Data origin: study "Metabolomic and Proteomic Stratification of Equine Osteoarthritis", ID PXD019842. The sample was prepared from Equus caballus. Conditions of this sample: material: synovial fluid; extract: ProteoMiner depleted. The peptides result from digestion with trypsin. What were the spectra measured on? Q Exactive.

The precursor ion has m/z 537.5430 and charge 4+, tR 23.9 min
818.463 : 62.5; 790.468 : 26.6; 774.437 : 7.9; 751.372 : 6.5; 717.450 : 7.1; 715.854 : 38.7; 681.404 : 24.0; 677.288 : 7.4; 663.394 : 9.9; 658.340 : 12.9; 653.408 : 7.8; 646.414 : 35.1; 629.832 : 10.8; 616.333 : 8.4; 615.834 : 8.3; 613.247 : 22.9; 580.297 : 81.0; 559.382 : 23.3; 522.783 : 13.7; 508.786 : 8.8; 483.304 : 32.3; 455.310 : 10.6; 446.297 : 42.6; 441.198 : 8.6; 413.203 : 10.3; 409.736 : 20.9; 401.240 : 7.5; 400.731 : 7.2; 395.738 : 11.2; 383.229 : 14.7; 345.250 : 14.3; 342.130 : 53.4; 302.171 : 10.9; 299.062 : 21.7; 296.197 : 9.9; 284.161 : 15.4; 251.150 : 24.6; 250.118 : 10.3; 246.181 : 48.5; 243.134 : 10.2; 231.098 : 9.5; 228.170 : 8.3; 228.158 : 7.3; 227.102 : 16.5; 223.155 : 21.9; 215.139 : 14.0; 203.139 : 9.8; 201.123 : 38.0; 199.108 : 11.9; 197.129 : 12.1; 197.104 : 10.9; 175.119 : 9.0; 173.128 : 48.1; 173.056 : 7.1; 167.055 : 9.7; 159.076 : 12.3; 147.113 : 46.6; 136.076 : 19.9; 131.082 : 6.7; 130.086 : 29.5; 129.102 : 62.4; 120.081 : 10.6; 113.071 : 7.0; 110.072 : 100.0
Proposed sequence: GRVAVPTHPEDVGDASLTVVK
Certainty: 99%
Other candidates: nothing close
Precursor mass error: +2.2 ppm; Backbone bonds with an ion: 14 of 20; Protein match: Versican core protein (VCAN, A0A5F5PVK6); Location: 100-120
Interpreted peaks:
110.072	imm H
129.102	y1-H2O
130.086	y1-NH3
131.082	internal-AS-CO
147.113	y1
159.076	internal-AS
173.056	internal-GD
173.128	y3++
197.104	b2-NH3
197.129	internal-VP
199.108	internal-PT
201.123	internal-SL
215.139	y4-NH3++
227.102	internal-PE
228.170	y2-H2O
246.181	y2
284.161	internal-SLT-H2O
302.171	internal-SLT
342.130	internal-PED
345.250	y3
400.731	b8-H2O++
401.240	internal-SLTV
409.736	b8++
441.198	internal-PEDV
446.297	y4
455.310	a5
483.304	b5
522.783	b10++
559.382	y5
580.297	b11++
613.247	internal-PEDVGD
629.832	b12++
646.414	y6
653.408	a7
658.340	b13++
663.394	b7-H2O
677.288	internal-PTHPED
681.404	b7
715.854	b14++
717.450	y7
751.372	b15++
790.468	a8
818.463	b8